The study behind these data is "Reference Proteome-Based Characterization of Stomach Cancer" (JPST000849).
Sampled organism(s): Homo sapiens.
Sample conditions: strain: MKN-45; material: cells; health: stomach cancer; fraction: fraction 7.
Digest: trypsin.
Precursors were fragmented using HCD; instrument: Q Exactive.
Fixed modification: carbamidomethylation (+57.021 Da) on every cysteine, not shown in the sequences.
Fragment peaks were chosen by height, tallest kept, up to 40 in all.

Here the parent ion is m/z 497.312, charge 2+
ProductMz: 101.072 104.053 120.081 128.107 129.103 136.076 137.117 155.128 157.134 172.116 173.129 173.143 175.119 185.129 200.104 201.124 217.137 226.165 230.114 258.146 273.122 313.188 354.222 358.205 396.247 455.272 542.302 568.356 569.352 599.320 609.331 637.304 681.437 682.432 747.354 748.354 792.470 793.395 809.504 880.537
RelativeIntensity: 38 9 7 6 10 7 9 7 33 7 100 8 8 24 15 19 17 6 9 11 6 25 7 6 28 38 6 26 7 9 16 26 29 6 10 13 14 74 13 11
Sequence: LAQLITQAK[+8.0142]
Estimated probability: 0.99
Formula: C38[13C]6H80N10[15N]2O13
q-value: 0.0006
Measured neutral mass: 992.609 Da
Fragment assignments:
ion	m/z
immonium Q	101.07
y1-H2O+	137.12
y1+	155.13
a2+	157.13
b2+	185.13
y2+	226.17
b3+	313.19
y3+	354.22
y7-H2O++	396.25
y4+	455.27
y5+	568.36
y6+	681.44
y7-NH3+	792.47
y7+	809.50
y8+	880.54